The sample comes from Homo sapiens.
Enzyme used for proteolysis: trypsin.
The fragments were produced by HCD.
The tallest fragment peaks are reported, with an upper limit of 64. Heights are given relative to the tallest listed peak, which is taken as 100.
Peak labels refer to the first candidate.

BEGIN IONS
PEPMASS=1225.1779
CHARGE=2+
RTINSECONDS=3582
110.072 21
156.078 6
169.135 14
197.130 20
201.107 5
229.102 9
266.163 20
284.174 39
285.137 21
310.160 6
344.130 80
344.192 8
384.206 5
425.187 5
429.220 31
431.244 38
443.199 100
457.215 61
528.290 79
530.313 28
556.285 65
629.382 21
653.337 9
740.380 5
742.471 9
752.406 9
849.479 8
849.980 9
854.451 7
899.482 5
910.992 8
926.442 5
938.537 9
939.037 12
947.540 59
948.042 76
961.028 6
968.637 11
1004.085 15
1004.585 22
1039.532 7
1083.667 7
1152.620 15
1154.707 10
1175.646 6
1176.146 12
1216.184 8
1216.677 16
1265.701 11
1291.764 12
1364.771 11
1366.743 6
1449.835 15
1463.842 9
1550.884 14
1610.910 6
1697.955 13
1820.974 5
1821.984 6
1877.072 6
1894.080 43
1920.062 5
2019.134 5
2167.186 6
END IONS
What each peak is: 284.174 -> y2 +HK, 431.244 -> y3 +F, 530.313 -> y4 +V, 629.382 -> y5 +V, 742.471 -> y6 +I, 968.637 -> y8 +LL, 1083.667 -> y9 +D, 1154.707 -> y10 +A, 1291.764 -> y11 +H, 1449.835 -> y13 +GT, 1550.884 -> y14 +T, 1697.955 -> y15 +F, 849.479 -> y15^2, 1894.080 -> y17 +PV, 947.540 -> y17^2, 1004.085 -> y18^2 +I, 1175.646 -> y21^2 +PMD, 197.130 -> b2 +VP, 443.199 -> b4 +MD, 556.285 -> b5 +I, 653.337 -> b6 +P, 752.406 -> b7 +V, 899.482 -> b8 +F, 854.451 -> b16^2, 1820.974 -> b17 +I, 910.992 -> b17^2, 1920.062 -> b18 +V, 2019.134 -> b19 +V, 266.163 -> y2-H2O, 938.537 -> y17-H2O^2, 939.037 -> y17-NH3^2, 310.160 -> b3-H2O, 425.187 -> b4-H2O, 1039.532 -> b10-H2O, 169.135 -> a2, 528.290 -> a5, 1216.184 -> prec-H2O^2, 1216.677 -> prec-NH3^2, 201.107 -> int(PM-CO), 229.102 -> int(PM), 285.137 -> int(FH), 344.130 -> int(PMD), 384.206 -> int(VFH), 457.215 -> int(PMDI), 110.072 -> immonium H, 849.980 -> y15^2+i, 948.042 -> y17^2+i, 1004.585 -> y18^2+i, 1176.146 -> y21^2+i, 1821.984 -> b17+i
Suggested sequence: VPMDIPVFTGTHADLLIVVFHK
Confidence: high, 99%
Mods: none
Elemental formula: C116H181N27O29S
Mass error: +7.1 ppm
Matched intensity: 89%
Bond coverage: 17 of 21
Source protein: Protein HID1 (HID1, Q8IV36)
Organism: Homo sapiens
Neutral mass: 2448.341 Da